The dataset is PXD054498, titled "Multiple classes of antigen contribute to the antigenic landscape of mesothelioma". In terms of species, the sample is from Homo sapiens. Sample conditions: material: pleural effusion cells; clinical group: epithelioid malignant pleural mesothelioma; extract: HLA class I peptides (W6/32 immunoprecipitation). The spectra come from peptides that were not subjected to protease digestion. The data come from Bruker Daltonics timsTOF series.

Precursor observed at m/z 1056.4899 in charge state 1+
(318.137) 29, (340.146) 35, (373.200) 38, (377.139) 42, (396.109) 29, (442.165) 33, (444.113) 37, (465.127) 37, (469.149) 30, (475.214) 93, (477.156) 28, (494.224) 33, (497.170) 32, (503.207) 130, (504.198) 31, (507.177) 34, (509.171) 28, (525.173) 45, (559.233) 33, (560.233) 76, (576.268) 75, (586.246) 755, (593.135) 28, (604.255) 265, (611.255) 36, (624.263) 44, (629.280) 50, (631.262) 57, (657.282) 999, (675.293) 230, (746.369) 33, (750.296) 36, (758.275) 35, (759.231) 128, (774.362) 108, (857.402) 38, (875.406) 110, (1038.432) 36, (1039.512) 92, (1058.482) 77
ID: [Gln->pyro-Glu]-QEVYTAVTY
ID confidence: 99%
PTMs: cyclisation to pyroglutamate on the N-terminus
Molecular formula: C49H69N9O17
Calculated mass: 1055.4811 Da
Mass error: +1.4 ppm
Share of listed intensity explained: 71%
Bond coverage: 6 of 8
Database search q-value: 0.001
Measured neutral mass: 1055.483 Da
Order not shown by the fragments: Q1-V3
Annotation: 340.146 b3 | 373.200 internal TAVT | 475.214 a4 | 503.207 b4 | 576.268 a5 | 586.246 b5-H2O | 604.255 b5 | 657.282 b6-H2O | 675.293 b6 | 746.369 a7 | 774.362 b7 | 857.402 b8-H2O | 875.406 b8